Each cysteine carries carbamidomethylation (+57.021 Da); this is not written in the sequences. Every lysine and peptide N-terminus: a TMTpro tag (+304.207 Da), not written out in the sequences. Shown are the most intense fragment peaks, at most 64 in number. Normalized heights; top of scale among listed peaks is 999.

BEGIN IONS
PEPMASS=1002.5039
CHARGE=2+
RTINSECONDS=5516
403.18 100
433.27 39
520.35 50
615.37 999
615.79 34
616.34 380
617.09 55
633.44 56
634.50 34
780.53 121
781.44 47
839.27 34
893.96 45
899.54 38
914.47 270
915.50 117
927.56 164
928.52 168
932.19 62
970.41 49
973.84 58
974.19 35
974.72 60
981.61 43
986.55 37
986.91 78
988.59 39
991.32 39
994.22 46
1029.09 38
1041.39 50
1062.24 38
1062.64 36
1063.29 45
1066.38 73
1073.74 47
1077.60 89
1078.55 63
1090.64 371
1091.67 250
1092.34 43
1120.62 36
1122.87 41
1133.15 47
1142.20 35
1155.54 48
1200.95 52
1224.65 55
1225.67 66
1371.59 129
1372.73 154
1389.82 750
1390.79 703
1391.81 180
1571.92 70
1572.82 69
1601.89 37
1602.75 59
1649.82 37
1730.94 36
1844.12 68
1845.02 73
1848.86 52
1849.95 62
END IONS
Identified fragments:
- y3, 403.18
- b1, 433.27
- b2, 520.35
- y5, 615.37
- b3, 633.44
- b4, 780.53
- b4 13C, 781.44
- a5, 899.54
- y8, 914.47
- y8 13C, 915.50
- b5, 927.56
- a6, 1062.64
- b6-NH3, 1073.74
- y9, 1077.60
- y9 13C, 1078.55
- b6, 1090.64
- b6 13C, 1091.67
- y10, 1224.65
- y11, 1371.59
- b9-NH3, 1372.73
- b9, 1389.82
- b9 13C, 1390.79
- y13, 1571.92
- y13 13C, 1572.82
- b11, 1601.89
- b12, 1730.94
Peptide: QSLFFYPSDPDEVR
Confidence in the match: 0.99
Modifications: only the fixed ones
Chemical formula: C86[13C]7H135N19[15N]2O28
Calculated monoisotopic mass: 2002.9961 Da
Explained intensity: 67%
Bonds covered: 9 of 13
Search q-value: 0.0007
Residues the ladder does not order: P7-D9, P10-D11, V13-R14

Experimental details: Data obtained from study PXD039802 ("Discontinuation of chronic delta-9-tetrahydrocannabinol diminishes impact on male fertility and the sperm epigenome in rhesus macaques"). The sample is from Macaca mulatta. Proteins were proteolysed with trypsin. Measured on Orbitrap Fusion. Fragment tolerance: 0.5 m/z.